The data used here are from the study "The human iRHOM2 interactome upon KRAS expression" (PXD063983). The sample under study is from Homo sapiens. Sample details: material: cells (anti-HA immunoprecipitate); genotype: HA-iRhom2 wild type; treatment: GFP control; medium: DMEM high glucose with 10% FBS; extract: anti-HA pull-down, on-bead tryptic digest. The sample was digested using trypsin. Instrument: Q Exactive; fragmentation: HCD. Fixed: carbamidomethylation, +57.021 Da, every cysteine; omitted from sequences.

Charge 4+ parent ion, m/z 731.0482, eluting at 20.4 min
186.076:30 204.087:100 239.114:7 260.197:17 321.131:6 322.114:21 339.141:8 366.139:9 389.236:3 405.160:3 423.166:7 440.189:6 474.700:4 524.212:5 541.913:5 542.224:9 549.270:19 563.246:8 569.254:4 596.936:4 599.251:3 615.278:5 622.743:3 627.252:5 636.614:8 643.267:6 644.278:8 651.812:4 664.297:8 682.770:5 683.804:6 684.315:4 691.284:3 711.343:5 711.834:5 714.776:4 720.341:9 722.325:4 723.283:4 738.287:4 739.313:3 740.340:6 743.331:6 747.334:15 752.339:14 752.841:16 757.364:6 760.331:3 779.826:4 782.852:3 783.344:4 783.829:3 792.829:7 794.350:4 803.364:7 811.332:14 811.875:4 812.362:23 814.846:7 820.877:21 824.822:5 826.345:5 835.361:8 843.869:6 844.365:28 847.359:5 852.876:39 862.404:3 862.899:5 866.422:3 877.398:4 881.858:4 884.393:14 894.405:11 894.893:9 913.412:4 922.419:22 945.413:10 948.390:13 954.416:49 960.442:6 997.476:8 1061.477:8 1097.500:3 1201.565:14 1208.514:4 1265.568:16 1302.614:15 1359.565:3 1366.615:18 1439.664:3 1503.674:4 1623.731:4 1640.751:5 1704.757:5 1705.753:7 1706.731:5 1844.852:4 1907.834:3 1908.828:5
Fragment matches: 186.076 (HexNAc-H2O); 204.087 (HexNAc); 239.114 (HT internal); 260.197 (y2); 321.131 (b3-H2O); 322.114 (b3-NH3); 339.141 (b3); 366.139 (HexHexNAc); 389.236 (y3); 423.166 (b4-NH3); 440.189 (b4); 474.700 (y7 2+); 549.270 (y4); 627.252 (b6-NH3); 636.614 (Y1 3+); 644.278 (b6); 651.812 (y11-CH4SO 2+); 664.297 (y5); 683.804 (y11 2+); 714.776 (b12-NH3 2+); 720.341 (y12-CH4SO 2+); 723.283 (b12 2+); 740.340 (b7-NH3); 743.331 (y12-H2O 2+); 747.334 (y6-CH4SO); 752.339 (y12 2+); 752.841 (y12 2+ iso1); 757.364 (b7); 779.826 (b13 2+); 811.332 (y6); 852.876 (Y0 2+); 877.398 (b8-NH3); 884.393 (y7-CH4SO); 948.390 (y7); 954.416 (Y1 2+); 997.476 (y8-CH4SO); 1061.477 (y8); 1201.565 (y10-CH4SO); 1265.568 (y10); 1302.614 (y11-CH4SO); 1366.615 (y11); 1503.674 (y12); 1704.757 (Y0); 1705.753 (Y0 iso1); 1907.834 (Y1); 1908.828 (Y1 iso1)
Match: SN(HexNAc2Hex5)HTGFLHM(ox)DCEIK 90%
PTMs: an N-glycan of composition HexNAc2Hex5 on N2 and oxidation on M9
Molecular formula: C117H185N23O59S2
Calculated monoisotopic mass: 2920.1624 Da
Error: +0.4 ppm
Explained intensity: 64%
Backbone bonds with an ion: 11 of 13
Protein: Inactive rhomboid protein 2 (RHBDF2, Q6PJF5)
Taxon: Homo sapiens
Precursor neutral mass: 2920.164 Da
Residues whose order the peaks leave open: S1-N2, G5-F6